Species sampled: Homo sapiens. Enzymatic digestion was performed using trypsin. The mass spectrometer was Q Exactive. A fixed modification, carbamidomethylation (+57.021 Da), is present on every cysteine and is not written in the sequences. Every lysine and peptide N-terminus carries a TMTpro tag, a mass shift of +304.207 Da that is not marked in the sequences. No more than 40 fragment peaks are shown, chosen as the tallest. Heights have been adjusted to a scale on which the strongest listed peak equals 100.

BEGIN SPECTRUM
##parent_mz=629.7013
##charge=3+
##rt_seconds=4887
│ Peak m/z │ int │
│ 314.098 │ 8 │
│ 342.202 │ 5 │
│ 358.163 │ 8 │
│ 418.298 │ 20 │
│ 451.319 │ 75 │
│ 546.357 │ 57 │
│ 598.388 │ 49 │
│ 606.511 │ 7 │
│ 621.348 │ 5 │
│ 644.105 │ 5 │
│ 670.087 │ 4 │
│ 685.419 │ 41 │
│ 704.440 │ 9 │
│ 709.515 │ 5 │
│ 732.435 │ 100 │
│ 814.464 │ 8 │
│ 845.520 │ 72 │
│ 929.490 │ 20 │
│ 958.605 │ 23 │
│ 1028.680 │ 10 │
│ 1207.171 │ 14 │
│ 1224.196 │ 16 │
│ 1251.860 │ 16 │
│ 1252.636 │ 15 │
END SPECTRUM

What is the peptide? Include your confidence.
LQWLLDESFK (confidence 0.99)

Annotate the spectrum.
342.20 = internal-LLD; 358.16 = internal-LDE; 418.30 = b1+; 451.32 = y1+; 546.36 = b2+; 598.39 = y2+; 685.42 = y3+; 704.44 = a3+; 732.44 = b3+; 814.46 = y4+; 845.52 = b4+; 929.49 = y5+; 958.61 = b5+

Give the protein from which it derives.
Endoplasmic reticulum aminopeptidase 1 (ERAP1, Q9NZ08), residues 814 to 823.

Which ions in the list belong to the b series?
b1, b2, b3, b4 and b5.

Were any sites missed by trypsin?
Count: 0.

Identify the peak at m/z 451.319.
The m/z 451.319 peak is y1+, meaning the last residue (K), charge 1+.